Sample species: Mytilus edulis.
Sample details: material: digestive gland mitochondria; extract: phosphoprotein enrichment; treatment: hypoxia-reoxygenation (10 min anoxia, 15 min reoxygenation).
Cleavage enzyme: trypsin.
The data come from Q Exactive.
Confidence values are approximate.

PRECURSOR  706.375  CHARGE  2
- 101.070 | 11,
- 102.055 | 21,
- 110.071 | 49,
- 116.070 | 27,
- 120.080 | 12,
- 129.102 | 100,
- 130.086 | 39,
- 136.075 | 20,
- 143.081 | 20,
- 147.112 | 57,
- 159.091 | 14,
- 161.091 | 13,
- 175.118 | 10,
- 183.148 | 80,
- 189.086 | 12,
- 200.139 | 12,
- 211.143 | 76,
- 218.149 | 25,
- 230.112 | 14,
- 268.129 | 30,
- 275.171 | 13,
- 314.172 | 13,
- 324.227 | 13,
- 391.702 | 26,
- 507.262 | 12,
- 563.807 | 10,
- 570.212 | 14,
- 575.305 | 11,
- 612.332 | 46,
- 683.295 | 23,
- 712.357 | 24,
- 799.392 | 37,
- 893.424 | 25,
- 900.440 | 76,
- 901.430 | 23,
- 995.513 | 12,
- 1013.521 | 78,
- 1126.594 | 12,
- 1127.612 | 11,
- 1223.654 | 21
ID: STPLLTSHEDLAK [very strong]
PTMs: none | Intensity explained: 76% | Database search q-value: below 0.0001 | From protein: Uncharacterized protein (MEDL_59211, A0A8S3ULT0) | Protein positions: 468-480 | Organism: Mytilus edulis | Order not shown by the fragments: S1-T2, E9-L11
Annotation:
- 101.070 | 11 (none),
- 102.055 | 21 (imm E),
- 110.071 | 49 (imm H),
- 116.070 | 27 (none),
- 120.080 | 12 (none),
- 129.102 | 100 (y1-H2O),
- 130.086 | 39 (y1-NH3),
- 136.075 | 20 (none),
- 143.081 | 20 (none),
- 147.112 | 57 (y1),
- 159.091 | 14 (none),
- 161.091 | 13 (a2),
- 175.118 | 10 (none),
- 183.148 | 80 (internal PL-CO),
- 189.086 | 12 (b2),
- 200.139 | 12 (y2-H2O),
- 211.143 | 76 (internal PL),
- 218.149 | 25 (y2),
- 230.112 | 14 (none),
- 268.129 | 30 (b3-H2O),
- 275.171 | 13 (none),
- 314.172 | 13 (none),
- 324.227 | 13 (internal PLL),
- 391.702 | 26 (none),
- 507.262 | 12 (y9++),
- 563.807 | 10 (y10++),
- 570.212 | 14 (none),
- 575.305 | 11 (y5),
- 612.332 | 46 (y11++),
- 683.295 | 23 (none),
- 712.357 | 24 (y6),
- 799.392 | 37 (y7),
- 893.424 | 25 (none),
- 900.440 | 76 (y8),
- 901.430 | 23 (none),
- 995.513 | 12 (y9-H2O),
- 1013.521 | 78 (y9),
- 1126.594 | 12 (y10),
- 1127.612 | 11 (none),
- 1223.654 | 21 (y11)